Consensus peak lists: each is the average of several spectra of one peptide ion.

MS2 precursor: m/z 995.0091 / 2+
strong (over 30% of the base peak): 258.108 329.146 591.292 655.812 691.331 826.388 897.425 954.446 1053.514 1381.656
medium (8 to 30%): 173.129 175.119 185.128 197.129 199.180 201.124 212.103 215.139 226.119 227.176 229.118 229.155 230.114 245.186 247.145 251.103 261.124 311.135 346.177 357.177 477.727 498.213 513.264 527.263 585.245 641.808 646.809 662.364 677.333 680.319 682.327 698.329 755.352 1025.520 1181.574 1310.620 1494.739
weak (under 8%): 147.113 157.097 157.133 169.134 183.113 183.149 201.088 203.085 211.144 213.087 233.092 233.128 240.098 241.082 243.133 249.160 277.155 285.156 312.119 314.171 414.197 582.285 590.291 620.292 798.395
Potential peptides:
1. AMTGHSLGAAGVQEAIYSLL (0.99)
Formula: C87H141N23O28S
Theoretical neutral mass: 1988.0037 Da
Intensity explained: 76%
Annotation: 655.81 = b14²⁺, 1053.51 = b12, 1381.66 = b15, 258.11 = int. QE, 691.33 = b15²⁺, 954.45 = b11, 897.43 = b10, 329.15 = int. QEA, 591.29 = b13²⁺, 826.39 = b9, 527.26 = b12²⁺, 201.12 = int. SL, 1494.74 = b16, 227.18 = y2-H2O, 173.13 = int. SL-CO, 245.19 = y2, 1181.57 = b13, 1310.62 = b14, 698.33 = b7, 755.35 = b8, 477.73 = b11²⁺, 682.33 = b15-H2O²⁺, 585.25 = b6, 646.81 = b14-H2O²⁺, 251.10 = int. YS, 1025.52 = a12, 230.11 = int. QE-CO, 680.32 = b7-H2O, 498.21 = b5, 185.13 = int. AI, 311.14 = int. QEA-H2O, 357.18 = int. VQE, 233.09 = int. MT, 414.20 = int. GVQE, 285.16 = int. GVQ, 157.13 = int. AI-CO, 201.09 = int. EA, 277.16 = int. IY, 582.29 = b13-H2O²⁺, 798.40 = a9, 249.16 = int. IY-CO, 183.11 = int. SL-H2O, 314.17 = int. EAI, 157.10 = int. GV, 240.10 = int. QE-H2O, 203.09 = b2

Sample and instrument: Species of origin: Escherichia coli. Which fragmentation method? HCD.